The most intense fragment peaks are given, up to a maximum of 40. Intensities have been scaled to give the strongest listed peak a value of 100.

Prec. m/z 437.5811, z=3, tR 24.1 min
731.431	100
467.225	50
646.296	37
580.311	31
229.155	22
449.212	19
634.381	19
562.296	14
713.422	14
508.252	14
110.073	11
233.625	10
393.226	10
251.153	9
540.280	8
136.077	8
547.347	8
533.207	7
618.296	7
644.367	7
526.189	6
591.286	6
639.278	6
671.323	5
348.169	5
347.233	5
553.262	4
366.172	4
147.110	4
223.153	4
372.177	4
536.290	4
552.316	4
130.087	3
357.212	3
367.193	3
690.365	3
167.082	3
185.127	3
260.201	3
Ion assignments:
y7 731.43
b4 467.23
b5 580.31
b4-H2O 449.21
y6 634.38
b5-H2O 562.30
y7-H2O 713.42
imm(H) 110.07
b2 251.15
y5 547.35
b3-H2O 348.17
y3 347.23
b3 366.17
y1 147.11
a2 223.15
a5 552.32
y1-NH3 130.09
y7-H2O 2+ 357.21
y2 260.20
First choice: HLDTLPSTVSIK
Chance of being right: 99%
Theoretical neutral mass: 1309.7242 Da; Mass error: -2.1 ppm; Explained intensity: 64%; Cleavages seen: 9 of 11; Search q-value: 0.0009; From protein: Glutamate decarboxylase (LOC101507582, A0A1S2Z552); Residues: 446-457; Protein's organism: Cicer arietinum; Measured neutral mass: 1309.721 Da; Residues whose order the peaks leave open: H1-L2, T8-V9
Probable co-eluting peptide: GSHEDIYDFAR, 3+, precursor 437.20. Ions: y3 393.23, y4 508.25, b5 526.19, b6 639.28

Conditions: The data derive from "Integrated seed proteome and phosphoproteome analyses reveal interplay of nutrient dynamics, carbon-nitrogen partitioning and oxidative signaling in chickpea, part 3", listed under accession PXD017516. organism=Cicer arietinum. Phenol extraction with methanolic ammonium acetate precipitation, TFE-based in-solution trypsin digestion, TiO2 phosphopeptide enrichment; LC-MS/MS on TripleTOF 6600. enzyme=trypsin. Acquisition was done on TripleTOF 6600.